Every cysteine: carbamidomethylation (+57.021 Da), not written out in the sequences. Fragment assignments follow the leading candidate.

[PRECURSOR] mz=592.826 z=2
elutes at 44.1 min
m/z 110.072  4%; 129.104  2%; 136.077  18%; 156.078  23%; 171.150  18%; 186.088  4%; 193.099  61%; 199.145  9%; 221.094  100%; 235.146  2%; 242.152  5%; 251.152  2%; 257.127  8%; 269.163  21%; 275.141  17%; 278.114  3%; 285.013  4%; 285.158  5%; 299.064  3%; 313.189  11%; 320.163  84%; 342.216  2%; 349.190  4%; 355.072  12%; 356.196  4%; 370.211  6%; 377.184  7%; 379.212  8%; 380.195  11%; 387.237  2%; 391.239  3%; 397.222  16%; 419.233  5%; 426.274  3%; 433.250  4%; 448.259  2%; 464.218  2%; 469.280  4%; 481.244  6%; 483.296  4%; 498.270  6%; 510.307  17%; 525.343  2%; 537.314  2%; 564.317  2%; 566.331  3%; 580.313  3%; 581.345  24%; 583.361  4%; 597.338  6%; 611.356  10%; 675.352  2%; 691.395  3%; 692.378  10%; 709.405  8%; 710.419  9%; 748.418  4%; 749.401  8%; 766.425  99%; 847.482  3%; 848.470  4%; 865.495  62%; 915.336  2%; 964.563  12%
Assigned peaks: 156.08 is y1 +H, 269.16 is y2 +L, 397.22 is y3 +Q, 510.31 is y4 +L, 581.35 is y5 +A, 709.41 is y6 +Q, 766.43 is y7 +G, 865.50 is y8 +V, 433.25 is y8++, 964.56 is y9 +V, 564.32 is y10++ +Y, 221.09 is b2 +GY, 320.16 is b3 +V, 419.23 is b4 +V, 675.35 is b7 +GQA, 251.15 is y2-H2O, 379.21 is y3-H2O, 380.20 is y3-NH3, 692.38 is y6-NH3, 749.40 is y7-NH3, 848.47 is y8-NH3, 193.10 is a2, 391.24 is a4, 171.15 is internal VV-CO, 186.09 is internal GQ, 199.15 is internal VV, 242.15 is internal LQ, 257.13 is internal GQA, 285.16 is internal VGQ, 313.19 is internal QAL, 356.20 is internal VGQA, 370.21 is internal GQAL, 426.27 is internal ALQL, 110.07 is imm H, 136.08 is imm Y
Sequences that fit: {"GYVVGQALQLH": 0.99}
Chemical formula: C54H85N15O15; Calculated monoisotopic mass: 1183.6350 Da; Backbone bonds with an ion: 10 of 10; Taxon: Homo sapiens; Neutral mass: 1183.637 Da; Stretches of unproven order: none

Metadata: Organism(s): Homo sapiens. Precursor fragmentation: HCD.